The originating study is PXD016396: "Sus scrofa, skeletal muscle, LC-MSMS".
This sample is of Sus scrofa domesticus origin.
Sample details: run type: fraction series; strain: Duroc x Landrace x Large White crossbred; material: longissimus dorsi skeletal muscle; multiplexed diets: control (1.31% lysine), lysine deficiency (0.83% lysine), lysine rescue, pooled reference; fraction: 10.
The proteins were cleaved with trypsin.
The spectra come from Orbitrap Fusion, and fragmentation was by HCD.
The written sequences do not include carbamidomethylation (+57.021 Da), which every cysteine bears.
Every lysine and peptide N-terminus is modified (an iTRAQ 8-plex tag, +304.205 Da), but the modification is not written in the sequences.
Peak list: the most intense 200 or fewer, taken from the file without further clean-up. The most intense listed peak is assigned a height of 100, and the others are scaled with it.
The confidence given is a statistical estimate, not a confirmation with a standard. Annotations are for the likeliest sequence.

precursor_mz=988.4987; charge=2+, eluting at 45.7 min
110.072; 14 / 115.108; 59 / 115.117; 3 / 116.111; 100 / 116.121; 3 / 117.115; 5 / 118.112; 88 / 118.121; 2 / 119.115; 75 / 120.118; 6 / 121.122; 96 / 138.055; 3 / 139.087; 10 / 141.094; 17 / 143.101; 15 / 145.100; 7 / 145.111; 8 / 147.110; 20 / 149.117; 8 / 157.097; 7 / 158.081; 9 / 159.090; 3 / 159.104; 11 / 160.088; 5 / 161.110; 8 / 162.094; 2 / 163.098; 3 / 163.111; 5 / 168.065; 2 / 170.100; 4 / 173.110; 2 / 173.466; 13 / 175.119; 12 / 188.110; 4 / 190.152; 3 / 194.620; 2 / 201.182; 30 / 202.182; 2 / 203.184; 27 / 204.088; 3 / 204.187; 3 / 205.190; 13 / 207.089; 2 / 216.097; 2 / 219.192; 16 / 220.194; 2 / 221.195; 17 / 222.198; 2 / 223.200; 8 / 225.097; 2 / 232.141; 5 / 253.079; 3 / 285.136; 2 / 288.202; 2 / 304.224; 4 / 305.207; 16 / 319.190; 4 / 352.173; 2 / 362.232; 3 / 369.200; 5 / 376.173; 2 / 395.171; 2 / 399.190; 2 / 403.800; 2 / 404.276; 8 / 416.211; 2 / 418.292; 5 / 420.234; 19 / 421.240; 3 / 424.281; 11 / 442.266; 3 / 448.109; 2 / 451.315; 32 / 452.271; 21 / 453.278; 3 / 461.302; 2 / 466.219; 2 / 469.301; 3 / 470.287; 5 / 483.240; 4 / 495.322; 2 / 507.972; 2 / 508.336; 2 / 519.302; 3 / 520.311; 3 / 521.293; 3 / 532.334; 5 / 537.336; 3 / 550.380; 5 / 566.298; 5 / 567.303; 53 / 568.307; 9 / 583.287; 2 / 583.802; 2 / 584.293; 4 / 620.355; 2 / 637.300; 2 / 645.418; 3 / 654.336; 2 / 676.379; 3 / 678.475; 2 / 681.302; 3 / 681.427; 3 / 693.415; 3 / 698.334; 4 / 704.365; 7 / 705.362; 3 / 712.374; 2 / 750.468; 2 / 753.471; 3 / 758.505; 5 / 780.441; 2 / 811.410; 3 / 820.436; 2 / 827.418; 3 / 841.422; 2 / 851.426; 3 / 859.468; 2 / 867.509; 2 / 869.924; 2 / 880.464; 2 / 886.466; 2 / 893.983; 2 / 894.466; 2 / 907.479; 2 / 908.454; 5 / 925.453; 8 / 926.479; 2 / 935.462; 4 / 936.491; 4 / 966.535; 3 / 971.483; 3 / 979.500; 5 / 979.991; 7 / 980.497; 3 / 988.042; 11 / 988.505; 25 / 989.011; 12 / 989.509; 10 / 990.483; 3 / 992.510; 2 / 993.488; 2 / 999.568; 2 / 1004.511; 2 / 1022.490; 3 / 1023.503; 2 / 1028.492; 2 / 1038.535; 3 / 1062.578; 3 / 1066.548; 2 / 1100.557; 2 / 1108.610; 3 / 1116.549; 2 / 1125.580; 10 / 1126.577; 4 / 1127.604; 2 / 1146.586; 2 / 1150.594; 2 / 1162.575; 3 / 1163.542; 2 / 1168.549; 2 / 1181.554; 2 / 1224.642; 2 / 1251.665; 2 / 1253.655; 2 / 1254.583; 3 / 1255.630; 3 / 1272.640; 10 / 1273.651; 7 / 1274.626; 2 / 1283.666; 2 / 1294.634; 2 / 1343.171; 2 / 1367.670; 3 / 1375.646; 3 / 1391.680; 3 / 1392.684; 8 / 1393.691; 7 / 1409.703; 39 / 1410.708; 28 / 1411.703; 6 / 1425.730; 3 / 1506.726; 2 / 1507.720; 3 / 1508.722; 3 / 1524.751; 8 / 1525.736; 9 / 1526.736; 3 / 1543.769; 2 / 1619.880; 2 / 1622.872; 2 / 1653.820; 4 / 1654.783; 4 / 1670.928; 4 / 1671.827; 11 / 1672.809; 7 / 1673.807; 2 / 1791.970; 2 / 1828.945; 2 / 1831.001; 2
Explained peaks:
m/z 175.119: y1
m/z 232.141: y2
m/z 369.200: y3
m/z 483.240: y4
m/z 584.293: y5
m/z 698.334: y6
m/z 811.410: y7
m/z 925.453: y8
m/z 1038.535: y9
m/z 1125.580: y10
m/z 1272.640: y11
m/z 1409.703: y12
m/z 1524.751: y13
m/z 567.303: b2
m/z 704.365: b3
m/z 851.426: b4
m/z 352.173: y3-NH3
m/z 466.219: y4-NH3
m/z 681.302: y6-NH3
m/z 1255.630: y11-NH3
m/z 1391.680: y12-H2O
m/z 1392.684: y12-NH3
m/z 1506.726: y13-H2O
m/z 1507.720: y13-NH3
m/z 424.281: a1
m/z 676.379: a3
m/z 979.500: p-H2O^2
m/z 988.505: p^2
m/z 110.072: immonium H
m/z 115.108: reporter ion
m/z 115.117: reporter ion
m/z 116.111: reporter ion
m/z 116.121: reporter ion
m/z 117.115: reporter ion
m/z 118.112: reporter ion
m/z 118.121: reporter ion
m/z 119.115: reporter ion
m/z 120.118: reporter ion
m/z 121.122: reporter ion
m/z 568.307: b2+i
m/z 989.011: p^2+i
m/z 989.509: p^2+2i
m/z 1126.577: y10+i
m/z 1273.651: y11+i
m/z 1393.691: y12-NH3+i
m/z 1410.708: y12+i
m/z 1411.703: y12+2i
m/z 1508.722: y13-NH3+i
Assignment: FN[Deamidated]HFSLNLNTNHGR (prob. 0.99)
Mods: deamidation on N2
Theoretical neutral mass: 1974.9967 Da
Intensity explained: 52%
Bond coverage: 13 of 13
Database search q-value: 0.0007
Neutral mass: 1974.983 Da
Residues whose order the peaks leave open: none